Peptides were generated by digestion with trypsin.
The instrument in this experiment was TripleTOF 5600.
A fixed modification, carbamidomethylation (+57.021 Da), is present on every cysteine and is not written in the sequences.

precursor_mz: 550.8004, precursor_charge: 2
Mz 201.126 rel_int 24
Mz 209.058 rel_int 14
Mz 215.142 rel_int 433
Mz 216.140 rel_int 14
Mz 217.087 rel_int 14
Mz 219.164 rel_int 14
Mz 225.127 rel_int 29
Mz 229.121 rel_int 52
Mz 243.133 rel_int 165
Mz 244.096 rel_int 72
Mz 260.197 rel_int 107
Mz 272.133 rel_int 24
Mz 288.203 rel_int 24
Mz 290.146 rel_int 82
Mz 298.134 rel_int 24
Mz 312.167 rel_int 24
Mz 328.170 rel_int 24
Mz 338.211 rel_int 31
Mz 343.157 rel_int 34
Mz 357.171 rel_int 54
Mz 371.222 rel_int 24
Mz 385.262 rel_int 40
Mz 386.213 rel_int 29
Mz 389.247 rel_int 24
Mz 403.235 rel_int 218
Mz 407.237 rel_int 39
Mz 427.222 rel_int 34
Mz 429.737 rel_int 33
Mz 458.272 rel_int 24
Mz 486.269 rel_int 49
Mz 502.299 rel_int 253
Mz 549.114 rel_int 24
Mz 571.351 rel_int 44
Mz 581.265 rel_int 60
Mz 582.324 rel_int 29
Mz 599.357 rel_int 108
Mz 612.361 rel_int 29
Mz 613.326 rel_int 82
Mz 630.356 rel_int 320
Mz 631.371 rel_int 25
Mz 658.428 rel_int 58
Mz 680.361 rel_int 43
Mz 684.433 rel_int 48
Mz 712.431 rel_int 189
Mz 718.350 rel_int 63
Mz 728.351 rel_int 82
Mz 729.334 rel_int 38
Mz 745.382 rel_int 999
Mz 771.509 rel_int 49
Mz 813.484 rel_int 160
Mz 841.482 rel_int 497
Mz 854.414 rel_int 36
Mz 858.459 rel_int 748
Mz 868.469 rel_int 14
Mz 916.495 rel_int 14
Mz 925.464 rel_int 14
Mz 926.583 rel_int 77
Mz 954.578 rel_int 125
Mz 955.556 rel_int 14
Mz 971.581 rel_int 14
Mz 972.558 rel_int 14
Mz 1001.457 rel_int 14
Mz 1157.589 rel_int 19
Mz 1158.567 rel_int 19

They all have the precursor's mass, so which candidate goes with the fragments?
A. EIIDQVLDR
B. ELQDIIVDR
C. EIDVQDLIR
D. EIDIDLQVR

A fits best. Matched b and y ions: 7 for A, 5 for B, 4 for C and 4 for D.

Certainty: 99%
Fragment ions: 215.142 a_2; 243.133 b_2; 272.133 y_2-H2O; 290.146 y_2; 429.737 y_7(2+); 502.299 y_4; 613.326 y_5-NH3; 630.356 y_5; 680.361 b_6-H2O; 728.351 y_6-NH3; 745.382 y_6; 858.459 y_7